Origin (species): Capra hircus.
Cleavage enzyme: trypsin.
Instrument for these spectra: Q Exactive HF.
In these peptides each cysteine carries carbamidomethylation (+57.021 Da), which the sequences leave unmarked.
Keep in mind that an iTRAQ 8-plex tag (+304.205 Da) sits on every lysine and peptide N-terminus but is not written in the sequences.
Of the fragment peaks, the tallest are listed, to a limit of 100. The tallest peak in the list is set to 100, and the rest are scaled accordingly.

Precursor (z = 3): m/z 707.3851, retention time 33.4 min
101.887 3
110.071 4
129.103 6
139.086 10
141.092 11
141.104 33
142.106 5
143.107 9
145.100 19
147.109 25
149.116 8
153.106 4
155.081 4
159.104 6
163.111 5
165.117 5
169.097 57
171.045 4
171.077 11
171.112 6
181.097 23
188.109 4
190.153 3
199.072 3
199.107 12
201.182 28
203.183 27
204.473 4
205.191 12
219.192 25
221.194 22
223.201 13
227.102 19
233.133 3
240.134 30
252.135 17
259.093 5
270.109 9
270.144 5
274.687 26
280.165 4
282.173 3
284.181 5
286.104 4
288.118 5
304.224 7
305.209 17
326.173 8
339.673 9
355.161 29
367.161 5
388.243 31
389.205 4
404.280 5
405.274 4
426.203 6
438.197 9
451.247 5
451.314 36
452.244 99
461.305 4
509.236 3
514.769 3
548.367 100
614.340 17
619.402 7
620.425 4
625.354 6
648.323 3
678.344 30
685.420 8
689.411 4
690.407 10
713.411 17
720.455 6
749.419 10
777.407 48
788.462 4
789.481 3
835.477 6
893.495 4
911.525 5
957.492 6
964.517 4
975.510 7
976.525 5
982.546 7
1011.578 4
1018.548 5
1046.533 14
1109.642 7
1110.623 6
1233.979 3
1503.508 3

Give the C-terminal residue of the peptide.
Lysine (K)

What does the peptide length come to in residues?
It has 15 residues.

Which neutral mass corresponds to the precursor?
2119.133 Da; that is (m/z − 1.00728) times 3.

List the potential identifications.
  M[+15.9949]PEVPTAPAADTAPK (very strong)

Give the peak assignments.
240.13 is int APA, 252.14 is int PTA-18, 270.14 is int PTA, 274.69 is y2(2+), 288.12 is int ADT, 305.21 is intact tag, 355.16 is int PAAD, 451.31 is y1, 452.24 is b1, 548.37 is y2, 614.34 is b3-64, 619.40 is y3, 678.34 is b3, 713.41 is b4-64, 720.46 is y4, 777.41 is b4, 835.48 is y5, 957.49 is b6-18, 975.51 is b6, 982.55 is b7-64, 1018.55 is a7, 1046.53 is b7

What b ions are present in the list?
b1, b3, b4, b6 and b7.

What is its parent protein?
Septin-type G domain-containing protein (A0A8C2SI44), residues 171 to 185 (shared; other genes: 5).

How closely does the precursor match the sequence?
Calculation gives m/z 707.3888, hence an error of -5.2 ppm.

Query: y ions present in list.
y1, y2, y3, y4 and y5.